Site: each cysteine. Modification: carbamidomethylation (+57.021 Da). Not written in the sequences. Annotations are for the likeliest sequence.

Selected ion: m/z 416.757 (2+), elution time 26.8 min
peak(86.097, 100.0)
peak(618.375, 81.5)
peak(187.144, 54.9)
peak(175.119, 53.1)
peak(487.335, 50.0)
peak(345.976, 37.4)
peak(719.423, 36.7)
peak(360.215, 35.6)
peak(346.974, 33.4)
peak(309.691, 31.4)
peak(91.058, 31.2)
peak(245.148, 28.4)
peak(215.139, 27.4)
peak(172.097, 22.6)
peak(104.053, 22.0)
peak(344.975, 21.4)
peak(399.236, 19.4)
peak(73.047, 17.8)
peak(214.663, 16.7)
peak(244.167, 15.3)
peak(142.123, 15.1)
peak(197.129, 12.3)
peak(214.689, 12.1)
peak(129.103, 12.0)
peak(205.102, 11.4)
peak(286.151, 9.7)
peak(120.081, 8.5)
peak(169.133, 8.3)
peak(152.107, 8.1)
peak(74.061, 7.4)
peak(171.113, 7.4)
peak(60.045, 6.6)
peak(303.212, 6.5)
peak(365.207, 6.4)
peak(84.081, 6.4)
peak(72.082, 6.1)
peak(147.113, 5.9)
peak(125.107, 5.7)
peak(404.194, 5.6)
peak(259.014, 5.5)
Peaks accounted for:
ion	m/z
y1 +R	175.119
y2 +K	303.212
y4 +AI	487.335
y5 +M	618.375
y5^2	309.691
y6 +T	719.423
y6^2	360.215
b2 +LT	215.139
b2-H2O	197.129
a2	187.144
immonium T	74.061
immonium K-NH3	84.081
immonium L/I	86.097
immonium M	104.053
Best match: LTMAIKR (fairly high, 95%)
Monoisotopic mass: 831.5000 Da | Explained intensity: 58% | Backbone bonds with an ion: 5 of 6 | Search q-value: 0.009 | Measured neutral mass: 831.499 Da | Residues the ladder does not order: A4-I5

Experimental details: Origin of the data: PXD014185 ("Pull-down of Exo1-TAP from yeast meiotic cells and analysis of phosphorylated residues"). The sample material stems from Saccharomyces cerevisiae. TAP pull-down on IgG magnetic beads with benzonase, SDS-PAGE, Exo1-TAP band excised, in-gel trypsin/LysC digestion; nanoLC C18 91 min gradient, Q Exactive HF-X, top20 HCD DDA. Sample conditions: strain: VBD2070; material: meiotic cells; genotype: ndt80 deletion, Exo1-TAP, inducible CDC5; treatment: CDC5 induction; time: 8 h 15 min in meiosis (1 h 15 min after CDC5 induction); medium: sporulation medium; extract: Exo1-TAP pull-down, excised gel band. Cleaved with trypsin. The peptide ions were fragmented by HCD; the mass spectrometer was Q Exactive HF-X.